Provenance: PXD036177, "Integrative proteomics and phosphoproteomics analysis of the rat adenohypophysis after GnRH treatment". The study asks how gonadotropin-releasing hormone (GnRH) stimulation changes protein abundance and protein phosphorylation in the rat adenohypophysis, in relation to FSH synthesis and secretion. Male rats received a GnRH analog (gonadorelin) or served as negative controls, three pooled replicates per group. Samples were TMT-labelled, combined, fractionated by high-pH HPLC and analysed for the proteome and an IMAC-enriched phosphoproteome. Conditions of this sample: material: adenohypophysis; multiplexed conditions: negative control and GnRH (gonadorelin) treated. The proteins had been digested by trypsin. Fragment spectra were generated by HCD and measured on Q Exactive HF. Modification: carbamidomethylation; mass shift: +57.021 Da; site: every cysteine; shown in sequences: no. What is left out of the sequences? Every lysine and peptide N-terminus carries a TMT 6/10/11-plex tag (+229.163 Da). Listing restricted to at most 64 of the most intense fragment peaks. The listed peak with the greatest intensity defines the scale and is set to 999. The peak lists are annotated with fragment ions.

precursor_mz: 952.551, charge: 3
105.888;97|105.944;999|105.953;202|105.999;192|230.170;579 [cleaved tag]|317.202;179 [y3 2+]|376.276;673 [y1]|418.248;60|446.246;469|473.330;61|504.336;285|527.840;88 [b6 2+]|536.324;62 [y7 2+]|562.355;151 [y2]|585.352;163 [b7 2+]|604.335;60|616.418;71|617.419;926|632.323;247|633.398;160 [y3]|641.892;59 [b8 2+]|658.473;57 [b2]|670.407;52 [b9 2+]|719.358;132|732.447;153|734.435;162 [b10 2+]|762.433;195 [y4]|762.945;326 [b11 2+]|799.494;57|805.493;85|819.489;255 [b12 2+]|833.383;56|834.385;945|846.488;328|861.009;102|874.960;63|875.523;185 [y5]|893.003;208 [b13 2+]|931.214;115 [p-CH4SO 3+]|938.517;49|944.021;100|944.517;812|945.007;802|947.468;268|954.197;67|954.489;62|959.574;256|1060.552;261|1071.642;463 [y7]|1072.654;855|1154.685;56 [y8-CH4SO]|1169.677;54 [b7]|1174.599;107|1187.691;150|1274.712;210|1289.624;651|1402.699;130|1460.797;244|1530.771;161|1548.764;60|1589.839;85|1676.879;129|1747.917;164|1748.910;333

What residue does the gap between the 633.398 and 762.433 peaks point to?
With a residue mass of 129.043, glutamate (E) matches the gap of 129.035.

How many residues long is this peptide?
Its length is 20 residues.

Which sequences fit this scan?
AKPALDDLGQGLM(ox)PVLEAWK, probability 99%
Likely also present: SEWSDLLNDLQK [z=2] - 446.25 (b2), 504.34 (y2), 617.42 (y3), 632.32 (b3), 719.36 (b4), 732.45 (y4), 834.39 (b5), 846.49 (y5), 947.47 (b6), 959.57 (y6), 1060.55 (b7), 1072.65 (y7), 1174.60 (b8), 1187.69 (y8), 1274.71 (y9), 1289.62 (b9), 1460.80 (y10), 1530.77 (b11), 1589.84 (y11)